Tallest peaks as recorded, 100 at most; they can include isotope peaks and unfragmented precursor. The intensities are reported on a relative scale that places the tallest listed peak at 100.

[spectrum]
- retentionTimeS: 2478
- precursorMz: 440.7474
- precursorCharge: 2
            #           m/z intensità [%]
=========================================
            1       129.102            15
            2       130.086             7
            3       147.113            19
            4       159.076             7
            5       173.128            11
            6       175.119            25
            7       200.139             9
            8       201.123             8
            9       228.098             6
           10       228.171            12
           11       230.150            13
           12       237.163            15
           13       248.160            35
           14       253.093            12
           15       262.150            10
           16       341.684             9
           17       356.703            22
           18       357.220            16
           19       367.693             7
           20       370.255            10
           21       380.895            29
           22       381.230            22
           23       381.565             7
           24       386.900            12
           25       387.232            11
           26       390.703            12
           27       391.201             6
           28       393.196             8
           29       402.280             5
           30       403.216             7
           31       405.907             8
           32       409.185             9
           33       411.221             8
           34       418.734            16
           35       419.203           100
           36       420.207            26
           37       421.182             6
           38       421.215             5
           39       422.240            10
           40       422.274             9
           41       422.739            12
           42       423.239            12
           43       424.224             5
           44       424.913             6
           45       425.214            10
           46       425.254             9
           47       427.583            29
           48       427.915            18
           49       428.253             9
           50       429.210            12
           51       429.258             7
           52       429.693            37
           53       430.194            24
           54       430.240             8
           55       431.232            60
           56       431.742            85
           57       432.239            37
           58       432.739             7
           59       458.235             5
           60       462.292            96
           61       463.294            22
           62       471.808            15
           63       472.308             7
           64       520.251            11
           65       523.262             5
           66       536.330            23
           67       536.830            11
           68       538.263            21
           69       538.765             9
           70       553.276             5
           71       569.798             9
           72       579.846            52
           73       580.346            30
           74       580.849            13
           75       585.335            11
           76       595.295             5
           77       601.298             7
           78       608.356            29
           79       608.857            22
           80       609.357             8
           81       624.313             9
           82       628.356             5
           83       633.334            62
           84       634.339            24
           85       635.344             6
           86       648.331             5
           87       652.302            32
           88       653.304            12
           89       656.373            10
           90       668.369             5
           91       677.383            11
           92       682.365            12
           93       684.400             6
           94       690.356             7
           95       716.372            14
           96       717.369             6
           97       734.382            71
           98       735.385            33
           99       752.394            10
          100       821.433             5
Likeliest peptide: RFDTLTK [90%]
Error: -1.3 ppm
Bond coverage: 4 of 6
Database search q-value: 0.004
Specificity: one end was not made by the enzyme
Stretches of unproven order: R1-D3
Explained peaks: b3 (419.203); y4 (462.292); parent-18^2 (431.742); b6 (734.382); b5 (633.334); parent-18^2 iso1 (432.239); y2 (248.160); b6 iso1 (735.385); b3 iso1 (420.207); b5 iso1 (634.339); y4 iso1 (463.294); y1 (147.113); y1-18 (129.102); b6-18 (716.372); y2-18 (230.150); b4 (520.251); y1-17 (130.086); parent-18^2 iso2 (432.739); b6^2 (367.693); b6-18 iso1 (717.369); b5 iso2 (635.344); b3 iso2 (421.215)

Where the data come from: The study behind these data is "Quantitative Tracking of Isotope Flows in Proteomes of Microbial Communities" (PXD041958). Enzyme: trypsin. Acquisition details: instrument LTQ Orbitrap Velos, fragmentation CID.